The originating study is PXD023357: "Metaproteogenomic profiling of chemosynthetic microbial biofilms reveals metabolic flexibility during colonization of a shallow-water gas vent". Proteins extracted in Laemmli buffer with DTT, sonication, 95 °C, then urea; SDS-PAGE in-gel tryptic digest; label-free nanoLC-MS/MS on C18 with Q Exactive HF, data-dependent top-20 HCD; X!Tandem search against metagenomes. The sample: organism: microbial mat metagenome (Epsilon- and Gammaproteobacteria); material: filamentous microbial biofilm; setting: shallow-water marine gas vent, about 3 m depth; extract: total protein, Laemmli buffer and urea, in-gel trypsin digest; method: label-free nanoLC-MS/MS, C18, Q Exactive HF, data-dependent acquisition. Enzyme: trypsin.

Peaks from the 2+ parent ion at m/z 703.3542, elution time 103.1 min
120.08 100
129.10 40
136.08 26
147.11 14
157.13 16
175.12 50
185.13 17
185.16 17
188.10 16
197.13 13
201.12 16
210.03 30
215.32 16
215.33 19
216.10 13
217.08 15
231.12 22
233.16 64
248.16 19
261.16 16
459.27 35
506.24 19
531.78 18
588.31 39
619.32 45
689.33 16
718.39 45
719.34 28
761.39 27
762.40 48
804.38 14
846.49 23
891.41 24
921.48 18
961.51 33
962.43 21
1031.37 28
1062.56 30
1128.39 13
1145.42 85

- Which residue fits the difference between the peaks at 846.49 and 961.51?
  The interval measures 115.02 and matches aspartate (D), residue mass 115.03.

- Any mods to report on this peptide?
  No.

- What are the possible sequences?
  DDITDKVIAMER
Posterior probability: 99%

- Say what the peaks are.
  175.12	y1
506.24	y4
531.78	y9(2+)
619.32	y5
718.39	y6
846.49	y7
961.51	y8
1062.56	y9

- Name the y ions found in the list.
  y1, y4, y5, y6, y7, y8 and y9.

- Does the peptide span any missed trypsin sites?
  1, on the C-terminal side of K6.

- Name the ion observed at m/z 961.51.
  That peak, m/z 961.51, is y8: the last 8 residues (DKVIAMER), charge 1+.

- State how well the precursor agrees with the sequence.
  The deviation from the calculated m/z of 703.3532 is +1.4 ppm.